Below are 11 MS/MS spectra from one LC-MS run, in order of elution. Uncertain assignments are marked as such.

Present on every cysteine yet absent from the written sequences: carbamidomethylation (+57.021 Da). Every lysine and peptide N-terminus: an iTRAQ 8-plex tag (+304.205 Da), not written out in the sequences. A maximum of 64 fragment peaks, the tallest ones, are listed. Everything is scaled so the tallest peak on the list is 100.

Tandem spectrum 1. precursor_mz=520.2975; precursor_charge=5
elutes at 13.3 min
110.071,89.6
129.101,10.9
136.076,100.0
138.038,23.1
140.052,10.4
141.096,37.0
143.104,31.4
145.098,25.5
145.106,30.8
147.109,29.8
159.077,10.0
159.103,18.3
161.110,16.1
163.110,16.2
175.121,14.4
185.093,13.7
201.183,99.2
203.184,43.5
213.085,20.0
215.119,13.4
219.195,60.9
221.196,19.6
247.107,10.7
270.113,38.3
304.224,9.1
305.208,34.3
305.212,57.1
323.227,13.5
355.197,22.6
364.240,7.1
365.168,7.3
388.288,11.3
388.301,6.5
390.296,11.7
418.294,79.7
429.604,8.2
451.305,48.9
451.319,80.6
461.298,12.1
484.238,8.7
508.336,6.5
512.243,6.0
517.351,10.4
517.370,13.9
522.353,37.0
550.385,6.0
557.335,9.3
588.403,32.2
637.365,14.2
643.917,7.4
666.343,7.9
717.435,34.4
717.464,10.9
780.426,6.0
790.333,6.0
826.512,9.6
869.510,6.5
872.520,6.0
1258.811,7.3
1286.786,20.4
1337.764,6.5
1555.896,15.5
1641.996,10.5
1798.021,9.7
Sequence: IVAEHKPDGLEYDAK - secure, 99%
Precursor neutral mass: 2596.451 Da
Annotated peaks: 451.319 (y1) | 522.353 (y2) | 418.294 (b1) | 517.370 (b2) | 588.403 (b3) | 717.435 (b4) | 1286.786 (b6) | 643.917 (b6 2+) | 429.604 (b6 3+) | 1555.896 (b9) | 1798.021 (b11) | 390.296 (a1) | 110.071 (immonium H) | 136.076 (immonium Y) | 305.212 (whole tag)

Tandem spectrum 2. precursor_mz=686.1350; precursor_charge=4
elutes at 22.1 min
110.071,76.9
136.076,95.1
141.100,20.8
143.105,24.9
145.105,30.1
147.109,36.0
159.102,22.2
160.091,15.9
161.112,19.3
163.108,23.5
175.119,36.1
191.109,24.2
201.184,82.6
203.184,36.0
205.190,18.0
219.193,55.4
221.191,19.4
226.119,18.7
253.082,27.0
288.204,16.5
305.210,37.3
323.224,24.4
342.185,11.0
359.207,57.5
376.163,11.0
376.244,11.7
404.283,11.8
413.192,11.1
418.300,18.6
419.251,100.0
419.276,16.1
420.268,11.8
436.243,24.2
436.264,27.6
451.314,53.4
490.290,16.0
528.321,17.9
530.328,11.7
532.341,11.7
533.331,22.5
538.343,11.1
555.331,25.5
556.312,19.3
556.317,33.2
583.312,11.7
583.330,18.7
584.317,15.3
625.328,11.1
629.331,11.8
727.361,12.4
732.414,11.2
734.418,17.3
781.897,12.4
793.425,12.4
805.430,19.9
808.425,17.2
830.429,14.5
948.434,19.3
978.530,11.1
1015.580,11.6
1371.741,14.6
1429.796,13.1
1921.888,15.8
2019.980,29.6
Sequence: LSTYERHYKGLLDHMIR isolated at M+1 - uncertain, 45%; else something else - uncertain, 55%
Precursor neutral mass: 2740.511 Da (M+1 peak)
Annotated peaks: 175.119 (y1) | 288.204 (y2) | 419.251 (y3) | 556.312 (y4) | 418.300 (b1) | 110.071 (immonium H) | 136.076 (immonium Y)

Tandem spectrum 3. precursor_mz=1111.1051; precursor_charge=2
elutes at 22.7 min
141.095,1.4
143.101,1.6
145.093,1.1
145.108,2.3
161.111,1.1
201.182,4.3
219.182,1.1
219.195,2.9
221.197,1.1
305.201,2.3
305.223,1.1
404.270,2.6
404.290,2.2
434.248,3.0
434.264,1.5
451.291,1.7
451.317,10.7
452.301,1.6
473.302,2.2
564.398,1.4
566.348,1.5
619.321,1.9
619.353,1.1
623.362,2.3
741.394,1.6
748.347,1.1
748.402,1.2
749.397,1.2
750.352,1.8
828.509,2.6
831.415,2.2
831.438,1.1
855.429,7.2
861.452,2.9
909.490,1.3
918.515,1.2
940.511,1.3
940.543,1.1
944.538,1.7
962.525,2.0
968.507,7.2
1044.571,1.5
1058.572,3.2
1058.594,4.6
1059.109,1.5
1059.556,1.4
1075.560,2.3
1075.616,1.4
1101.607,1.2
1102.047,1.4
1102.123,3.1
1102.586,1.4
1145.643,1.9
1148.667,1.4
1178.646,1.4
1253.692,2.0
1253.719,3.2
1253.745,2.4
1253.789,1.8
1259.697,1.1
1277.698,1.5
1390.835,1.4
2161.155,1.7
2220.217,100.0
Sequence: EGQEITITTDYTIK isolated at M+1 - uncertain, 40%; else something else - uncertain, 60%
Precursor neutral mass: 2220.196 Da (M+1 peak)
Annotated peaks: 451.317 (y1) | 564.398 (y2) | 828.509 (y4) | 1044.571 (y6) | 1145.643 (y7) | 434.248 (b1) | 619.321 (b3) | 861.452 (b5) | 962.525 (b6) | 1277.698 (b9) | 1058.572 (b7-NH3) | 1259.697 (b9-H2O) | 1101.607 (precursor-H2O 2+) | 1102.123 (precursor-NH3 2+) | 2220.217 (precursor)

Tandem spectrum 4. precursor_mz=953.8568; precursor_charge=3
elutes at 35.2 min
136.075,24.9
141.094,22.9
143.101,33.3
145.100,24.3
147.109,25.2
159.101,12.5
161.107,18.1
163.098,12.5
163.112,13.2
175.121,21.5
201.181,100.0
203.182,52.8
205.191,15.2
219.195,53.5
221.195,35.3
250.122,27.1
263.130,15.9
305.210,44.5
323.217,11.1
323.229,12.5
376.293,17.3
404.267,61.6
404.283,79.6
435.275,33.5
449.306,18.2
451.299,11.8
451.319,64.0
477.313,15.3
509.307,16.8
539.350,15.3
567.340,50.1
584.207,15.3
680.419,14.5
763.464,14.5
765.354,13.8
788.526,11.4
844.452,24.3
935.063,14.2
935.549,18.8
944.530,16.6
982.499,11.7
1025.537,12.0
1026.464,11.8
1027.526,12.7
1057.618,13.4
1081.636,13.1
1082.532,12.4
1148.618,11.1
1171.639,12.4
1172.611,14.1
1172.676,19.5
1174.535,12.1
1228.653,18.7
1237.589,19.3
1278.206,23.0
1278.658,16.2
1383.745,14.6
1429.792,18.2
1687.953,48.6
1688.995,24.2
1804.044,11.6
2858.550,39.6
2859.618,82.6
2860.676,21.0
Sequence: VYLTYLN[Deamidated]TRPPSWEQAAIK - probable, 85%; else VYLTYLNTRPPSWEQ[Deamidated]AAIK - outside chance, 5%
Precursor neutral mass: 2858.549 Da
Annotated peaks (first sequence): 451.319 (y1) | 1687.953 (y12) | 1228.653 (y18 2+) | 404.283 (b1) | 567.340 (b2) | 680.419 (b3) | 944.530 (b5) | 1057.618 (b6) | 1429.792 (b9) | 1148.618 (b17 2+) | 763.464 (b4-H2O) | 376.293 (a1) | 539.350 (a2) | 136.075 (immonium Y) | 305.210 (whole tag)

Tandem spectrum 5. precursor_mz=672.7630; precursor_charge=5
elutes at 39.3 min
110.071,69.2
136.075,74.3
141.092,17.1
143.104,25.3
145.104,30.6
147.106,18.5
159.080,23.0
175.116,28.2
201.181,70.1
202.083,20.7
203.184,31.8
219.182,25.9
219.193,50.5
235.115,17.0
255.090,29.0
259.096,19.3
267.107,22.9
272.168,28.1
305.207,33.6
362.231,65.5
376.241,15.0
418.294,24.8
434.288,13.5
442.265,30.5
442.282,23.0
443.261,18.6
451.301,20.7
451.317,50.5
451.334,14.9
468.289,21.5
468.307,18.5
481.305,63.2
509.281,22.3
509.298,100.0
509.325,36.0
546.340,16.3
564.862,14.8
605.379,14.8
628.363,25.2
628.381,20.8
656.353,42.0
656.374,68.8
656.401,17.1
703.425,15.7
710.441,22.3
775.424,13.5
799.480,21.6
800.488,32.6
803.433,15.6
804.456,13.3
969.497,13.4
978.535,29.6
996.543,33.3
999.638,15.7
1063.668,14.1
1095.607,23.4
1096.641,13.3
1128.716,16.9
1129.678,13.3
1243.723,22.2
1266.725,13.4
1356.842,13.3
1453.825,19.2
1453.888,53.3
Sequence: GFFFTTSGGLSSFEHPLN[Deamidated]EVKPVPR - uncertain, 60%; else something else - uncertain, 40%
Precursor neutral mass: 3358.779 Da
Annotated peaks: 175.116 (y1) | 272.168 (y2) | 468.289 (y4) | 999.638 (y6) | 1128.716 (y7) | 564.862 (y7 2+) | 1243.723 (y8) | 1453.888 (y10) | 362.231 (b1) | 509.298 (b2) | 656.374 (b3) | 803.433 (b4) | 442.282 (y5-NH3 2+) | 481.305 (a2) | 628.381 (a3) | 110.071 (immonium H)

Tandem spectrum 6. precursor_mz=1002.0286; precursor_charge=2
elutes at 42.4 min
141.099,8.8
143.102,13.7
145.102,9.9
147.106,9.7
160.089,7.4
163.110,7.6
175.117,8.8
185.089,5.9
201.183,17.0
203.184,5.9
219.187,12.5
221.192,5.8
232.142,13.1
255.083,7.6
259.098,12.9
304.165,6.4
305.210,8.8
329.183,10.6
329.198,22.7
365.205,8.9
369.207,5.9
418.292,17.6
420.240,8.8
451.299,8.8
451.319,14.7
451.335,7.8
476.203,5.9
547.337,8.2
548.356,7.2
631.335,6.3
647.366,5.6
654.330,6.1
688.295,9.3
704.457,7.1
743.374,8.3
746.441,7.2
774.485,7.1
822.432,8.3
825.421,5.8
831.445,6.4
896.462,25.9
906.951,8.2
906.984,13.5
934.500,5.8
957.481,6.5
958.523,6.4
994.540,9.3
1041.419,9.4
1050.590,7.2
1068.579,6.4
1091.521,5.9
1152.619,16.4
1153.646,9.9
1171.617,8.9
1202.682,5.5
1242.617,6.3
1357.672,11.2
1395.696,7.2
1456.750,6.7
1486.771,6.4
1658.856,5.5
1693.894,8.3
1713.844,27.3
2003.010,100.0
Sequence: LEVQVEISLPDEN[Deamidated]GR - favoured, 75%; else something else - outside chance, 25%
Precursor neutral mass: 2002.043 Da
Annotated peaks: 175.117 (y1) | 232.142 (y2) | 476.203 (y4) | 688.295 (y6) | 1357.672 (y12) | 1456.750 (y13) | 418.292 (b1) | 547.337 (b2) | 1202.682 (b8) | 305.210 (whole tag)

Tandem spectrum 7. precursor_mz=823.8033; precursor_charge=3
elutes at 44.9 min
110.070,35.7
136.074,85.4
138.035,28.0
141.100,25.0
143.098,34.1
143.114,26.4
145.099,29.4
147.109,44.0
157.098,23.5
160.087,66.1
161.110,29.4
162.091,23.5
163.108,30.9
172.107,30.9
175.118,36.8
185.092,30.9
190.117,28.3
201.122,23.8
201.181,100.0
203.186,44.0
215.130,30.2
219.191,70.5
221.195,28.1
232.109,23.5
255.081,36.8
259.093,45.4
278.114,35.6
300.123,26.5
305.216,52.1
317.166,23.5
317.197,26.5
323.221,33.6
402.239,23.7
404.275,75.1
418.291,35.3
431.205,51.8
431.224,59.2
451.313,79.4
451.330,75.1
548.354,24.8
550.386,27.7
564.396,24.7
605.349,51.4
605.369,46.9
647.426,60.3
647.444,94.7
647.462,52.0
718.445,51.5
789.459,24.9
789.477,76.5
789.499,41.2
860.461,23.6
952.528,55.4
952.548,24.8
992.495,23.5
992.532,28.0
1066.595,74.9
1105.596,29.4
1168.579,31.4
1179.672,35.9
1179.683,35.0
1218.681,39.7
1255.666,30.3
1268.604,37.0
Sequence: VSNIAYNIVN[Deamidated]GICVPVK - probable, 90%; else VSNIAYNIVNGICVPVK isolated at M+1 - outside chance, 5%
Precursor neutral mass: 2468.388 Da
Annotated peaks (first sequence): 451.313 (y1) | 550.386 (y2) | 647.444 (y3) | 404.275 (b1) | 605.349 (b3) | 718.445 (b4) | 789.477 (b5) | 952.548 (b6) | 1066.595 (b7) | 1179.672 (b8) | 136.074 (immonium Y)

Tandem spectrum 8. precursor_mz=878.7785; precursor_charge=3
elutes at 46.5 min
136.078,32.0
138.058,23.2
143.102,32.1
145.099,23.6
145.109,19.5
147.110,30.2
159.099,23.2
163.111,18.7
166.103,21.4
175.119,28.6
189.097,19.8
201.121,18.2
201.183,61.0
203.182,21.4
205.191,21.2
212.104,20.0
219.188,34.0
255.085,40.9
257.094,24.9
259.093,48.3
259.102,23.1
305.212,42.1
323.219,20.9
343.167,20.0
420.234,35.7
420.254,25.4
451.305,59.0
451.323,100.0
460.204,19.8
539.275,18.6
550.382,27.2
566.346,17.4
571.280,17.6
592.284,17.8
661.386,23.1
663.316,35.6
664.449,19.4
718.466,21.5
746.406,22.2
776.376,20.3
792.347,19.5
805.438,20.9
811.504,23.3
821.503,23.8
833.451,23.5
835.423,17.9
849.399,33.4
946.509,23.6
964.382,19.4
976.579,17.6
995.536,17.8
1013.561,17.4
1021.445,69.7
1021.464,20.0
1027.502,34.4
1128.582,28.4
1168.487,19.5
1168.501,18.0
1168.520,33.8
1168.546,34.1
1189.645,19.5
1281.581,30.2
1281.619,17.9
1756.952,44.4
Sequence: DGN[Deamidated]AEGNGFLLLDSDFNVK - probable, 95%
Precursor neutral mass: 2633.314 Da
Annotated peaks: 451.323 (y1) | 550.382 (y2) | 811.504 (y4) | 1013.561 (y6) | 1128.582 (y7) | 420.234 (b1) | 592.284 (b3) | 663.316 (b4) | 849.399 (b6) | 995.536 (y6-H2O) | 305.212 (whole tag)

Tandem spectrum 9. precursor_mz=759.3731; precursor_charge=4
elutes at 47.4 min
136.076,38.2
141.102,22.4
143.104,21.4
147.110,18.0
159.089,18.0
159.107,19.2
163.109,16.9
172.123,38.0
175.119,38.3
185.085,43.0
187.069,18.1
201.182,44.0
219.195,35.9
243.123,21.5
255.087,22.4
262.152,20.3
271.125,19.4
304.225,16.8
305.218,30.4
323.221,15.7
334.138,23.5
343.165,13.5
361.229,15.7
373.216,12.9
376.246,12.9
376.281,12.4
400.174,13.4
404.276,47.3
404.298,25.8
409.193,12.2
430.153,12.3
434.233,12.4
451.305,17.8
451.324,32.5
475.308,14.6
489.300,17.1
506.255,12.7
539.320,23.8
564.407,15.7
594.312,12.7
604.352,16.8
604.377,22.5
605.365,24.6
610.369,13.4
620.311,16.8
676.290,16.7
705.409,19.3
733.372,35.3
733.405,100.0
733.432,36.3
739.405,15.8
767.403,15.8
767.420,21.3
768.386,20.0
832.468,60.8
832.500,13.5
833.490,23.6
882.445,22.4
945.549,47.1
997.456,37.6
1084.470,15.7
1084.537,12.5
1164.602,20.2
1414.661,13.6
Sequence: VAEEVIFGEENVTTGASN[Deamidated]DFMQVSR - favoured, 70%; else VAEEVIFGEENVTTGASNDFMQVSR isolated at M+1 - outside chance, 5%; else VAEEVIFGEENVTTGASNDFMQ[Deamidated]VSR - outside chance, 5%; else something else - outside chance, 20%
Precursor neutral mass: 3033.463 Da
Annotated peaks (first sequence): 175.119 (y1) | 262.152 (y2) | 620.311 (y5) | 997.456 (y8) | 1084.470 (y9) | 404.276 (b1) | 604.352 (b3) | 733.405 (b4) | 832.468 (b5) | 945.549 (b6) | 376.281 (a1) | 705.409 (a4) | 334.138 (int. FGE) | 430.153 (int. GEEN)

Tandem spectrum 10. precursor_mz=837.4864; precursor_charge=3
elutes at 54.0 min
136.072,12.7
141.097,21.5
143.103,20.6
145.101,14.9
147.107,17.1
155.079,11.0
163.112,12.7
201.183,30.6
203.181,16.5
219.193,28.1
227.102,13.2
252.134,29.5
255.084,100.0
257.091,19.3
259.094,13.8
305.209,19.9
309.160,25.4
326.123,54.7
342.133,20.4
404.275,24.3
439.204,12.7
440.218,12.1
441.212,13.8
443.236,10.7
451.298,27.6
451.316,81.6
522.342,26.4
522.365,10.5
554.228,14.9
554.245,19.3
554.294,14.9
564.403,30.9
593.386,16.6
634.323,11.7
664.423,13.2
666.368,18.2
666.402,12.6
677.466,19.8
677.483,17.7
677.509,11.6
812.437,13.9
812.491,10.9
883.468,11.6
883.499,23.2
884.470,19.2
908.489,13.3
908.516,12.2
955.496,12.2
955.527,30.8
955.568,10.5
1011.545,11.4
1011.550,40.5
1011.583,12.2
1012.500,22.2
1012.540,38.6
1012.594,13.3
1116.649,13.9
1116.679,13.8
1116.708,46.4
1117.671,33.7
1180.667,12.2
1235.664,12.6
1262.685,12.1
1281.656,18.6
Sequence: VFN[Deamidated]FAAGPATLPENVLLK - secure, 98%
Precursor neutral mass: 2509.437 Da
Annotated peaks: 451.316 (y1) | 564.403 (y2) | 677.483 (y3) | 1116.679 (y7) | 404.275 (b1) | 666.368 (b3) | 884.470 (b5) | 955.527 (b6) | 1012.540 (b7) | 1281.656 (b10) | 305.209 (whole tag)

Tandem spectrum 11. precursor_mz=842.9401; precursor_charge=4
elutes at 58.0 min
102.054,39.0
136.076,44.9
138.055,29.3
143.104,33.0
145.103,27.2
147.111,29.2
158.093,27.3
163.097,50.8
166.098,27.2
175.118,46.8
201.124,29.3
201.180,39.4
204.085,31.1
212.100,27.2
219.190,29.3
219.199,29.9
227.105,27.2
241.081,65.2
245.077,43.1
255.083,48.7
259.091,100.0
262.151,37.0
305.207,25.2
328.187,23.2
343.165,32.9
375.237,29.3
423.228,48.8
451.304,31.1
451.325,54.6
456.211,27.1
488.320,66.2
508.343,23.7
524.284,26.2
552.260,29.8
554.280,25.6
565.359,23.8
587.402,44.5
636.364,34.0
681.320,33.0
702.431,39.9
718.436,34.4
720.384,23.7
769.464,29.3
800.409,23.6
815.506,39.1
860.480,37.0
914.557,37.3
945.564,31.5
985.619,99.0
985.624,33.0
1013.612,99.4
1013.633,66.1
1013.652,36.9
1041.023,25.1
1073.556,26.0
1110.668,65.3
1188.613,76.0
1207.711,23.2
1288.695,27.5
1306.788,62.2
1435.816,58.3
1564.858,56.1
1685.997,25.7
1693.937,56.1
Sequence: GRPLWVPPVEEEEEEVDEELDVLISR isolated at M+1 - secure, 99%
Precursor neutral mass: 3367.731 Da (M+1 peak)
Annotated peaks: 175.118 (y1) | 262.151 (y2) | 375.237 (y3) | 488.320 (y4) | 815.506 (y7) | 1188.613 (y10) | 914.557 (b5) | 1013.612 (b6) | 1110.668 (b7) | 1207.711 (b8) | 1306.788 (b9) | 1435.816 (b10) | 1564.858 (b11) | 1693.937 (b12) | 1041.023 (b15 2+) | 158.093 (y1-NH3) | 587.402 (a3) | 985.624 (a6) | 328.187 (int. LDV) | 102.054 (immonium E)

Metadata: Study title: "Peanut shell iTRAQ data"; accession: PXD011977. Source organism: Arachis hypogaea. Conditions of this sample: run type: fraction series; material: shell; extract: high-pH reversed-phase peptide fraction; itraq channels: mixed treatment conditions. Proteins were subjected to digestion with trypsin. Measurements were performed with TripleTOF 5600 as the instrument.